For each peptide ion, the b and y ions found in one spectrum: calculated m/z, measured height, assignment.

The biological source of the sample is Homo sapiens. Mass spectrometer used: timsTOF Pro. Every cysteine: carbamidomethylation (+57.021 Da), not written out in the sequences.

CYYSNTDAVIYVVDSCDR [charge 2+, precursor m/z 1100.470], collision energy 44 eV
537.209 [100] y4
850.372 [51] y7
1013.436 [19] y8
1126.520 [94] y9
1350.567 [54] b11

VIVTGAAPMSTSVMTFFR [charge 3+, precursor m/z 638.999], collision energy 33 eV
469.256 [60] y3
541.334 [64] b6
570.303 [42] y4
612.372 [61] b7
652.312 [72] y11(2+)
701.344 [27] y5
800.412 [37] y6
802.384 [75] y15(2+)
887.444 [67] y7
988.492 [100] y8
1075.524 [59] y9

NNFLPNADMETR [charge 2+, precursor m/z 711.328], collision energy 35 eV
229.093 [100] b2
376.162 [76] b3
489.246 [59] b4
536.250 [43] y4
586.298 [41] b5
722.314 [25] y6
836.357 [67] y7
933.409 [84] y8
1046.494 [86] y9
1193.562 [61] y10

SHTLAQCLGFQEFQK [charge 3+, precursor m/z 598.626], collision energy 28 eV
326.146 [23] b3
422.240 [39] y3
439.230 [49] b4
442.219 [45] y7(2+)
510.267 [47] b5
551.282 [35] y4
578.776 [32] y9(2+)
638.326 [28] b6
679.341 [54] y5
686.819 [49] b12(2+)
798.356 [16] b7
826.409 [26] y6
883.431 [100] y7
968.462 [35] b9
996.515 [8] y8

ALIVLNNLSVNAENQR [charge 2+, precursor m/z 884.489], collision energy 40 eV
298.213 [34] b3
397.281 [64] b4
417.220 [40] y3
510.365 [38] b5
546.263 [28] y4
617.300 [44] y5
624.408 [39] b6
731.343 [100] y6
738.451 [29] b7
830.411 [18] y7
851.535 [39] b8
917.444 [82] y8
938.567 [34] b9
1030.528 [35] y9
1144.571 [47] y10
1222.715 [31] b12
1258.613 [16] y11
1371.698 [35] y12
1470.766 [23] y13

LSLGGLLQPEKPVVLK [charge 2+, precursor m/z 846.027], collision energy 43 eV
260.197 [17] y2
314.207 [19] b3
359.265 [40] y3
428.250 [12] b5
458.334 [13] y4
541.334 [42] b6
555.386 [26] y5
654.419 [31] b7
683.481 [6] y6
782.477 [16] b8
812.524 [10] y7
879.530 [14] b9
909.577 [100] y8
1008.572 [9] b10
1037.635 [22] y9
1136.667 [5] b11
1150.719 [34] y10
1233.720 [8] b12
1263.803 [9] y11
1320.825 [8] y12
1332.789 [11] b13
1377.846 [11] y13
1431.857 [6] b14
1544.941 [8] b15

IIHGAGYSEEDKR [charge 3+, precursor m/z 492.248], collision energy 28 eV
303.214 [99] y2
338.667 [23] y5(2+)
364.234 [52] b3
382.183 [35] y6(2+)
418.241 [33] y3
421.256 [27] b4
463.714 [17] y7(2+)
492.225 [31] y8(2+)
492.293 [17] b5
527.744 [25] y9(2+)
529.251 [26] b10(2+)
547.283 [95] y4
549.314 [25] b6
556.254 [21] y10(2+)
624.784 [62] y11(2+)
676.326 [54] y5
681.326 [17] y12(2+)
712.378 [33] b7
763.358 [100] y6
799.410 [22] b8
926.421 [26] y7
983.443 [32] y8
1054.480 [27] y9
1057.495 [11] b10
1111.501 [30] y10

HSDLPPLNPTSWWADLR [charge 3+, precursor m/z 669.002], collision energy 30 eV
453.209 [100] b4
474.267 [63] y4
566.283 [49] y9(2+)
623.304 [89] y10(2+)
760.399 [46] b7
776.899 [74] y13(2+)
846.426 [64] y6
874.442 [82] b8
933.458 [57] y7
934.471 [80] y16(2+)
1131.558 [54] y9

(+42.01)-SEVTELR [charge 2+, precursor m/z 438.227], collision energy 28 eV
259.092 [39] b2
288.203 [66] y2
417.246 [97] y3
518.293 [100] y4
746.404 [90] y6

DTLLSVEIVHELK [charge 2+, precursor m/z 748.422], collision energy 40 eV
330.166 [45] b3
389.239 [93] y3
443.250 [35] b4
526.298 [68] y4
530.282 [14] b5
625.367 [57] y5
738.451 [27] y6
758.393 [28] b7
867.493 [43] y7
871.477 [28] b8
966.562 [100] y8
1053.594 [76] y9
1166.678 [38] y10

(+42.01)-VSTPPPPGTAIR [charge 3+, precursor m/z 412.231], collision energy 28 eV
288.203 [33] y2
359.240 [28] y3
460.288 [100] y4
524.271 [48] b5
711.415 [45] y7